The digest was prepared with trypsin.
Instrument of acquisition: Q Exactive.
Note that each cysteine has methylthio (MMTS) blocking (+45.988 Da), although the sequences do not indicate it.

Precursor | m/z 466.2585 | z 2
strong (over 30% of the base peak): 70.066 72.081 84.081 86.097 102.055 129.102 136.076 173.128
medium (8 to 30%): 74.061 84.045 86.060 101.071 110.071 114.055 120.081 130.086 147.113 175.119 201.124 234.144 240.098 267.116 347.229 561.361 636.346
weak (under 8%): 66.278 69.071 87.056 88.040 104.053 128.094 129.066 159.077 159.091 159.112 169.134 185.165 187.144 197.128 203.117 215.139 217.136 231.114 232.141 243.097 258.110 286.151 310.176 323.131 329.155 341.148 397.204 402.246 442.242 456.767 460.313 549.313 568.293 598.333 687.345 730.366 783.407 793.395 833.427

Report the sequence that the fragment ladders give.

Precursor m/z 466.2585 at 2+ works out to 930.502 Da neutral mass.

Reading from the C-terminal end, the y series starts at water plus a proton (19.018):
y1 147.113: +128.095 = K
y2 234.144: +87.031 = S
y3 347.229: +113.085 = L/I
y4 460.313: +113.084 = L/I
y5 561.361: +101.048 = T
From: last y ion; to: whole peptide (MH+); difference: 370.15 = a stretch that the mass alone does not identify

The b series is read from the N-terminus and starts from a proton (1.007):
b1 114.055: +113.048 = A with the terminal +42.01
b2 243.097: +129.042 = E

Joining the ladders at b 243.097 and y 561.361: 128.06 = Q

The matched peptide is [Acetyl]-AEQTLLSK, calculated mass 930.502 Da. The masses do not tell L from I, so that choice is not read from the ladders.

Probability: 99%
Fragment assignments: y1 (147.113); y2 (234.144); y3 (347.229); y4 (460.313); y5 (561.361); b1 (114.055); b2 (243.097); y1-H2O (129.102); y1-NH3 (130.086); a1 (86.060); imm. T (74.061); imm. E-H2O (84.045); imm. K-NH3 (84.081); imm. L/I (86.097); imm. Q (101.071); imm. E (102.055)